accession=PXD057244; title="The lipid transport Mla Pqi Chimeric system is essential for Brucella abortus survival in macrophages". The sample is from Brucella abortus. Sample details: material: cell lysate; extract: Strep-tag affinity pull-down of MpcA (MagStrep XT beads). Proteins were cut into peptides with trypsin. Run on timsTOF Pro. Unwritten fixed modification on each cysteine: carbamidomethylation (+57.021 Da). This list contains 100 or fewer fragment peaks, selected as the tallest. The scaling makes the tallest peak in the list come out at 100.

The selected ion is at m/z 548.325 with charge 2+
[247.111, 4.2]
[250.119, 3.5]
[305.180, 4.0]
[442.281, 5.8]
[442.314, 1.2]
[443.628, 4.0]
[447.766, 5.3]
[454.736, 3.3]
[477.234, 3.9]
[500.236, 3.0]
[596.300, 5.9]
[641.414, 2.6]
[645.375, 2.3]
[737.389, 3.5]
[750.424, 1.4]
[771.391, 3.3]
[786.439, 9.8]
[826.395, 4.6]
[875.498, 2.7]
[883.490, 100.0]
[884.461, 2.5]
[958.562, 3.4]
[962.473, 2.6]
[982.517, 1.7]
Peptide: VLPPVLSGGEK
Assignment confidence: fairly high
Mods: none | Formula: C50H86N12O15 | Monoisotopic mass: 1094.6336 Da | Explained intensity: 62% | Cleavages seen: 3 of 10 | Protein's organism: Brucella abortus | Precursor neutral mass: 1094.635 Da | Residues whose order the peaks leave open: V1-L2, P4-L6, S7-K11
Explained peaks: y5 = 477.234; y8 = 786.439; y9 = 883.490